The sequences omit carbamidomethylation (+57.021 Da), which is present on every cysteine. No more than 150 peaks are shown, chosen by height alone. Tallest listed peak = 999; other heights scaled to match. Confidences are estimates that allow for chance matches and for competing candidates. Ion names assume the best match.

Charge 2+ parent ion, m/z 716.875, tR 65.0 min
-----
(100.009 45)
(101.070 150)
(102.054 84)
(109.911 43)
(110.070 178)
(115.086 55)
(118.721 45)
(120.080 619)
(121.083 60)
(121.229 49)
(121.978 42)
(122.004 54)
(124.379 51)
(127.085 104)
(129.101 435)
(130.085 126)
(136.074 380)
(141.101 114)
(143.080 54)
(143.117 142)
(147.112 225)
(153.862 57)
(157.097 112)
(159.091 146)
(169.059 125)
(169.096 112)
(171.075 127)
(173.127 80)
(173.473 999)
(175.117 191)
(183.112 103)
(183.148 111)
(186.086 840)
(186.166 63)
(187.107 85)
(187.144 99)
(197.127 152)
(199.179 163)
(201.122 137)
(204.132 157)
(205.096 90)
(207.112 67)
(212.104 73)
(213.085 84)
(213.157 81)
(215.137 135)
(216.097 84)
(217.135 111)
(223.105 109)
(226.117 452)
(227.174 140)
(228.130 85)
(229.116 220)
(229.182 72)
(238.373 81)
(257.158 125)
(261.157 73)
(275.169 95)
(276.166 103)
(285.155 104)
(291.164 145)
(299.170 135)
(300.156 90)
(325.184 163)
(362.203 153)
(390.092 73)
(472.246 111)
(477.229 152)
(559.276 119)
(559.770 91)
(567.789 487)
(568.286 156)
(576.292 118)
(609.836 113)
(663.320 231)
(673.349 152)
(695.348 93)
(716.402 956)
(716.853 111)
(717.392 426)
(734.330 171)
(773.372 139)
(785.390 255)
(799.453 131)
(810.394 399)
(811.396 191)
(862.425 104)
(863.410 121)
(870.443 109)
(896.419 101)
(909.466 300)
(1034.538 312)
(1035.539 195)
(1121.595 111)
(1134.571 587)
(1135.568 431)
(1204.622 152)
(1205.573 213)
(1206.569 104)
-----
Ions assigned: nothing assigned
Assignment: unknown
Observed mass: 1431.735 Da

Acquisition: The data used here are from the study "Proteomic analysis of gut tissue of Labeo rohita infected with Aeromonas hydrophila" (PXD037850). In terms of species, the sample is from Labeo rohita. Recorded for this sample: material: intestine tissue; treatment: vehicle (PBS injection); time: 48 hours post infection. For digestion, trypsin was used. Instrument = Orbitrap Fusion; fragmentation = HCD.